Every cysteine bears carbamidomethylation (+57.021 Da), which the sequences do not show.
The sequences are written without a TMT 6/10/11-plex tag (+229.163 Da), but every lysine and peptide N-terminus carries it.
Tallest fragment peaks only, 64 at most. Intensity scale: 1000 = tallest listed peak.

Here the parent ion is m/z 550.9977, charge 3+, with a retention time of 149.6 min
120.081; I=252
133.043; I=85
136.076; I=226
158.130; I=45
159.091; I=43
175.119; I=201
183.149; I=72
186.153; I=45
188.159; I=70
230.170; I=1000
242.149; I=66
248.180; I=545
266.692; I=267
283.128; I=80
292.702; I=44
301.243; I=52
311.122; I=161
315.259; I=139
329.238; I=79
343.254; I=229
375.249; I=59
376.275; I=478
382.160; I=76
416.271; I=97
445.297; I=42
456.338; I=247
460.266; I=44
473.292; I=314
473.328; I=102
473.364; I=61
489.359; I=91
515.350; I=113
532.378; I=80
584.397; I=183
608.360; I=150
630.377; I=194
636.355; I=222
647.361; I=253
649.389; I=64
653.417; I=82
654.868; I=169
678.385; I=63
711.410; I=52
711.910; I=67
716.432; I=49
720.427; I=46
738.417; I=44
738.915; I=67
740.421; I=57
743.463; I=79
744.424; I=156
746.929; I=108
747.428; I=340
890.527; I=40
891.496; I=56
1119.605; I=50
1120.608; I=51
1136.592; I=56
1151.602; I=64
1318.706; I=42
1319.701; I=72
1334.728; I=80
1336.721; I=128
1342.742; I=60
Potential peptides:
#1 ILQCFLDRK, secure
Modifications: only the fixed ones | Formula: C69[13C]8H129N17[15N]2O18S | Monoisotopic mass: 1649.9693 Da | Precursor error: +1.2 ppm | Explained intensity: 45% | Backbone bonds with an ion: 7 of 8 | Protein: Cysteine protease ATG4A (ATG4A, Q8WYN0) | Species: Homo sapiens | Neutral mass: 1649.971 Da | Order taken from the database: L6-D7
What each peak is:
- tag ion, 230.170
- y1, 376.275
- y2(2+), 266.692
- immonium F, 120.081
- b2, 456.338
- b1, 343.254
- y3-NH3, 630.377
- b3, 584.397
- y8(2+), 654.868
- b4, 744.424
- a1, 315.259
- y2-NH3, 515.350
- immonium C(cam), 133.043
- y2, 532.378
- y4-NH3, 743.463
- b5, 891.496
- b7 isotope, 1120.608
- b7, 1119.605
- a4, 716.432
- y5-NH3, 890.527

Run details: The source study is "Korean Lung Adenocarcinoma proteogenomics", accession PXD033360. Sample source (organism): Homo sapiens. The sample: material: lung tissue; clinical group: never-smoker lung adenocarcinoma without EGFR or ALK alteration; extract: tryptic peptides, high-pH reversed-phase fraction, global proteome; fraction: 5. The peptides result from digestion with trypsin. MS instrument: Q Exactive | fragmentation: HCD.